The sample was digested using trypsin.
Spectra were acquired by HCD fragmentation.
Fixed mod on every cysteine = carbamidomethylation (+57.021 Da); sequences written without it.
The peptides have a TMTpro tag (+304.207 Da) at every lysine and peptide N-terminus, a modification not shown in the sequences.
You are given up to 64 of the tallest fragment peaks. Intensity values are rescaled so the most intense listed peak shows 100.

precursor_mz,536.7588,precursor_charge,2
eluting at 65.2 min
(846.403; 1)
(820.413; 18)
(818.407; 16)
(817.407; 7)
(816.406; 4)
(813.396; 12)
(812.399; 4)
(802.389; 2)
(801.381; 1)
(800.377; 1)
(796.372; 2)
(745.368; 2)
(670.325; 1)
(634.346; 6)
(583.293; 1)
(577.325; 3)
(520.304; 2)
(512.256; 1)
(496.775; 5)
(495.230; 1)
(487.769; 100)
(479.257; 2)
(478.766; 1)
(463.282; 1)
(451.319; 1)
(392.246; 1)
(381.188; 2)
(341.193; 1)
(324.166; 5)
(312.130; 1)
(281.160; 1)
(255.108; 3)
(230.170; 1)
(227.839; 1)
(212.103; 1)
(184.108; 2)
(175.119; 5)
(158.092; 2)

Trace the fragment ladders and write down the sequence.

The precursor, m/z 536.7588 with charge state 2+, has neutral mass 1071.503 Da.

b series (read from the N-terminus; start 1.007, a proton):
b1 392.246: +391.239 = S with the terminal +304.21
b2 463.282: +71.036 = A
b3 520.304: +57.022 = G
b4 577.325: +57.021 = G
b5 634.346: +57.021 = G
Difference between MH+ less water and the last b ion: 420.15 = a stretch that the mass alone does not identify

That gives SAGGG<420.15>; these steps do not settle the rest.

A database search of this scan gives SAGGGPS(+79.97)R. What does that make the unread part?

PS(+79.97)R accounts for the 420.15 gap (calc. 420.152).
Total: 1071.503 Da calculated, 1071.503 Da from the precursor.

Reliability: almost certain
Peaks accounted for: y1-NH3 at 158.092; y1 at 175.119; internal GGP at 212.103; y3-H3PO4 at 341.193; b1 at 392.246; b2 at 463.282; precursor-H3PO4²⁺ at 487.769; y6-H3PO4 at 512.256; b3 at 520.304; b4 at 577.325; y7-H3PO4 at 583.293; b5 at 634.346